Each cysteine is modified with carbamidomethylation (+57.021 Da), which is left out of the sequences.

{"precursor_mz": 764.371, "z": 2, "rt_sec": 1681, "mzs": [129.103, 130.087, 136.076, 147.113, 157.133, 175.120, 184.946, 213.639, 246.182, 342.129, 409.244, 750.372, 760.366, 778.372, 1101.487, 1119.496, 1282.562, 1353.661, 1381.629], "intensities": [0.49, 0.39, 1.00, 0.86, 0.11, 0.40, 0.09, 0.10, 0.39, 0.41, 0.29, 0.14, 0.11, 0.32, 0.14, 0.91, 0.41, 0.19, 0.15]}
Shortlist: {"EIRESYPEDYVK": "highly likely"}
PTMs: none
Chemical formula: C68H102N16O24
Backbone bonds with an ion: 4 of 11
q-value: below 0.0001
Interpreted peaks:
* 136.08 = imm Y
* 1119.50 = b9
* 147.11 = y1
* 129.10 = y1-H2O
* 342.13 = int(PED)
* 1282.56 = b10
* 130.09 = y1-NH3
* 246.18 = y2
* 778.37 = b6
* 409.24 = y3
* 1381.63 = b11
* 1101.49 = b9-H2O
* 750.37 = y6
* 760.37 = b6-H2O

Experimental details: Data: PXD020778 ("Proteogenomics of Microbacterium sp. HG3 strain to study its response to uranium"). The sample was taken from Microbacterium sp. Conditions of this sample: strain: HG3. Proteins were subjected to digestion with trypsin. MS instrument: Q Exactive HF.